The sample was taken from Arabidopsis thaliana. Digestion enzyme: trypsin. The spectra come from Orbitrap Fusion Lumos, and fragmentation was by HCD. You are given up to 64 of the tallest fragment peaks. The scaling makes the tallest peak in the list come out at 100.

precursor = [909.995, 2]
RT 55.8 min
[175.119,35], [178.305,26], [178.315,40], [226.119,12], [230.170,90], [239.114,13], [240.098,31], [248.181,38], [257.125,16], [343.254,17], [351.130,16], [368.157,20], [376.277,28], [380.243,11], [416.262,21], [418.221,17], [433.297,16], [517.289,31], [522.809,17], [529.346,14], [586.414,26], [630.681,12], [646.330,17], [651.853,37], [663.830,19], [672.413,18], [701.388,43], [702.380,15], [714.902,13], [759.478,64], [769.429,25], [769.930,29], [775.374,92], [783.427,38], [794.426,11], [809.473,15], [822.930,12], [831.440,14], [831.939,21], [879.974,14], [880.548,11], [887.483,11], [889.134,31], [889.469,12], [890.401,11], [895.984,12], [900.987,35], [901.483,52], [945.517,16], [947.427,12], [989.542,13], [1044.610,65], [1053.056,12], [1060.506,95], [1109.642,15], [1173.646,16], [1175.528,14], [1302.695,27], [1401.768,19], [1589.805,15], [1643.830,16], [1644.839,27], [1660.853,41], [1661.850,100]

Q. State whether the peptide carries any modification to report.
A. Yes. Reportable: a TMT 6/10/11-plex tag on the N-terminus and a TMT 6/10/11-plex tag on K2.

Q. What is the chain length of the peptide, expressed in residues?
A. 12 residues long.

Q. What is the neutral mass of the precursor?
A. 1817.975 Da = 2 × (m/z − 1.00728).

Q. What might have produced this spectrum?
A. [TMT6plex]-GK[TMT6plex]DLGDEEVWGR (prob. 0.99)

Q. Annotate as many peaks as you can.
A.
175.119,y1
230.170,tag ion
418.221,y3
517.289,y4
522.809,b6++
646.330,y5
651.853,b8++
701.388,b9++
759.478,b3
775.374,y6
794.426,b10++
822.930,b11++
890.401,y7
900.987,precursor-H2O++
901.483,precursor-NH3++
947.427,y8
1044.610,b6
1060.506,y9
1173.646,b7
1175.528,y10
1302.695,b8
1401.768,b9

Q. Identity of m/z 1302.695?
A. The ion observed at m/z 1302.695 is b8. It represents the first 8 residues (GKDLGDEE), charge 1+.

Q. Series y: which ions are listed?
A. y1, y3, y4, y5, y6, y7, y8, y9 and y10.